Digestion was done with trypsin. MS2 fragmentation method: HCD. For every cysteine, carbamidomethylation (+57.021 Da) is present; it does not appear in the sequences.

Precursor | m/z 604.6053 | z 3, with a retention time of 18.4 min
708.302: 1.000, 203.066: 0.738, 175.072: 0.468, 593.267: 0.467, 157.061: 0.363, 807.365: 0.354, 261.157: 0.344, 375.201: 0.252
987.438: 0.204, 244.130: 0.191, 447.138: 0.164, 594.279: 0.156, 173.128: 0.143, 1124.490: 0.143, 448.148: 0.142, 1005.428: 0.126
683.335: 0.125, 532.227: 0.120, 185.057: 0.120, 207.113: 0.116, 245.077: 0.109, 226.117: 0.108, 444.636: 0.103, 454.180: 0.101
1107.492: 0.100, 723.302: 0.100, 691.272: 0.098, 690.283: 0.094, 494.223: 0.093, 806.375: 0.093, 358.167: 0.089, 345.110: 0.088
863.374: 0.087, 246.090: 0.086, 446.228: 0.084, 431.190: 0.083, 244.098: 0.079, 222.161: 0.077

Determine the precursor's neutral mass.
It comes to 1810.794 Da, via (m/z − 1.00728) × 3.

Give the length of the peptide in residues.
16 residues long.

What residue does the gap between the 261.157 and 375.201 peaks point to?
Here the gap is 114.044, a match for asparagine (N) with its residue mass of 114.043.

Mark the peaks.
175.072 = a_2+; 185.057 = b_2-H2O+; 203.066 = b_2+; 244.130 = y_2-NH3+; 245.077 = int DE; 246.090 = int MN; 261.157 = y_2+; 358.167 = y_3-NH3+; 375.201 = y_3+; 446.228 = int KDTT; 447.138 = b_4+; 448.148 = int DSMN; 494.223 = b_9-H2O++; 593.267 = y_5+; 683.335 = y_12++; 690.283 = y_6-H2O+; 691.272 = y_6-NH3+; 708.302 = y_6+; 807.365 = y_7+; 987.438 = b_9-H2O+; 1005.428 = b_9+; 1124.490 = y_10+

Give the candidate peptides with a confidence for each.
#1 SDEDIKDTTVDSMNNK 0.99

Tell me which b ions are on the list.
b2, b4 and b9.

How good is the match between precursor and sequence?
The error is +2.7 ppm, given a calculated m/z of 604.6036.

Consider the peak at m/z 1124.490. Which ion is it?
The peak at m/z 1124.490 comes from y_10+, that is, the last 10 residues (DTTVDSMNNK), charge 1+.

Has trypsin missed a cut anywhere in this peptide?
Missed cleavage count: 1; located after K6.